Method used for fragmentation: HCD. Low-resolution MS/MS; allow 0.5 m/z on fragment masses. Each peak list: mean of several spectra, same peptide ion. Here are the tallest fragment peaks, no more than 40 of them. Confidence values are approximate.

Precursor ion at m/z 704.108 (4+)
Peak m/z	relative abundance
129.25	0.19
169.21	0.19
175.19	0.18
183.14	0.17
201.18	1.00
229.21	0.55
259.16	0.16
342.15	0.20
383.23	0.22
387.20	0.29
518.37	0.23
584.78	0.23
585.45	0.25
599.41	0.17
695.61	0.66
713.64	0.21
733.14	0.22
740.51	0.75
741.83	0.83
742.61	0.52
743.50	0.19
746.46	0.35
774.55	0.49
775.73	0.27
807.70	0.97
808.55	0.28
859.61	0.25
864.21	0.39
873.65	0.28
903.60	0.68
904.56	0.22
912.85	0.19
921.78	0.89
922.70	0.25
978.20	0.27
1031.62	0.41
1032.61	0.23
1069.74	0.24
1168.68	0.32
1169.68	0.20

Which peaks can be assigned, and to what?
y1 at 175.19 | y3 at 383.23 | y6 at 740.51 | y7 at 903.60 | y8 at 1031.62 | y9 at 1168.68 | y12++ at 713.64 | y13++ at 741.83 | y14++ at 807.70 | y15++ at 864.21 | y16++ at 921.78 | y17++ at 978.20 | b2 at 229.21 | b3 at 342.15 | b5 at 599.41 | b6 at 746.46 | b7 at 859.61 | a2 at 201.18 | y13-H2O++ or y19-H2O+++ at 733.14 | y7 isotope at 904.56 | y8 isotope at 1032.61 | y9 isotope at 1169.68

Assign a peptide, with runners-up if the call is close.
DLLEQM[Oxidation]LIDIMGTGVHQYPFLHAR
How sure: 0.99

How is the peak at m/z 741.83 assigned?
Identity of m/z 741.83: y13++ - the last 13 residues (GTGVHQYPFLHAR), charge 2+.

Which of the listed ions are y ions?
y1, y3, y6, y7, y8, y9, y12, y13, y14, y15, y16 and y17.